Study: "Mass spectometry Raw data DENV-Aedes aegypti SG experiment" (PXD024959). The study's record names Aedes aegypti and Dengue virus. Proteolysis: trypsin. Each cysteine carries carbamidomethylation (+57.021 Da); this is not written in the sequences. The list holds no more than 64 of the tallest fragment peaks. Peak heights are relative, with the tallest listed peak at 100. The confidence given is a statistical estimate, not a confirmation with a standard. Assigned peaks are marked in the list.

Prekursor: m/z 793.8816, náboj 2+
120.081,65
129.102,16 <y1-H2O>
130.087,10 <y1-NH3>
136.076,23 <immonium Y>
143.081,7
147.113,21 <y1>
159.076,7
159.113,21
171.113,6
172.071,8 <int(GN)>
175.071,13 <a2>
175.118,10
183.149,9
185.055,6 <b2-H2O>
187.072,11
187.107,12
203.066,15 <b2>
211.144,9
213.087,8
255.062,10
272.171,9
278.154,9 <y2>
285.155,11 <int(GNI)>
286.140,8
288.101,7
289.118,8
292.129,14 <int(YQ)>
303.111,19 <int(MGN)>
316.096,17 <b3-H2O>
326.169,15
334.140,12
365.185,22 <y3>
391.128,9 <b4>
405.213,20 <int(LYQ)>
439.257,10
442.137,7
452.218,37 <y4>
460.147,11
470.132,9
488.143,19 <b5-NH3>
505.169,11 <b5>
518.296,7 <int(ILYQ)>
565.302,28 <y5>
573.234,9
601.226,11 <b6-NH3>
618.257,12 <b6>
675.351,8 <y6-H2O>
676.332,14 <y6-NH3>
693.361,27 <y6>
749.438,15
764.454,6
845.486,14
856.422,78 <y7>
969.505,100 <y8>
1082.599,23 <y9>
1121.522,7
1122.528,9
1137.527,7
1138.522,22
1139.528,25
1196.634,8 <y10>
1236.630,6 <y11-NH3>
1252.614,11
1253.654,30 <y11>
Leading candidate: DSMGNILYQLSSMK (0.99)
Error: +0.4 ppm | Share of listed intensity explained: 62% | Bonds covered: 12 of 13 | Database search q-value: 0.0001 | Neutral mass: 1585.749 Da | Order not fixed by the main ion series: D1-S2